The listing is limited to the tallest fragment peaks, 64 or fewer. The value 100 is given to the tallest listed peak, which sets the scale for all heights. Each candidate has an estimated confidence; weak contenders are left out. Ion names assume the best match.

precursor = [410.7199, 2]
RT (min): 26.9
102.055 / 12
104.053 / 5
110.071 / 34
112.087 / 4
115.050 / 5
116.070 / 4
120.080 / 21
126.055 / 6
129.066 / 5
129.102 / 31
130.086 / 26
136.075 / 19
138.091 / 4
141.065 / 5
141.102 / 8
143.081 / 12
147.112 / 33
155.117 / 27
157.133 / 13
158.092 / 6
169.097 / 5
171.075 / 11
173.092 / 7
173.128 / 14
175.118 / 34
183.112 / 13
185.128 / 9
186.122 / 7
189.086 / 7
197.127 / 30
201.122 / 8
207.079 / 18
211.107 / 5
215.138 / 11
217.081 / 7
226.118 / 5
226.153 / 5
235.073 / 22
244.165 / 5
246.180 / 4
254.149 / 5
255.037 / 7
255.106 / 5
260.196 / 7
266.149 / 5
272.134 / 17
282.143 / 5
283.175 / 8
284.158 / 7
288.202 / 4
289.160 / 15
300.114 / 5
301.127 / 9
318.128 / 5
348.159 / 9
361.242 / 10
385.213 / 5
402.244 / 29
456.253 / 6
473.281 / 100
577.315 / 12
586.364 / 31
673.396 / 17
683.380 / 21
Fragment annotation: 473.281 -> y4 | 175.118 -> y1 | 586.364 -> y5 | 402.244 -> y3 | 235.073 -> b2 | 207.079 -> a2 | 673.396 -> y6 | 272.134 -> y2-NH3 | 289.160 -> y2 | 171.075 -> b2-CH4SO | 348.159 -> b3 | 284.158 -> b3-CH4SO | 456.253 -> y4-NH3 | 158.092 -> y1-NH3 | 385.213 -> y3-NH3 | 104.053 -> M immonium | 112.087 -> R-NH3 immonium
Best match: M[+15.9949]SIALNR
Probability correct: 0.99
Modifications: oxidation on M1; Calculated monoisotopic mass: 819.4273 Da; Mass error: -2.5 ppm; Explained intensity: 39%; Bond coverage: 6 of 6; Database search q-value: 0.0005; Precursor neutral mass: 819.425 Da

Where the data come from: The protein sample was treated with trypsin for digestion. Run on Q Exactive, fragmented with HCD.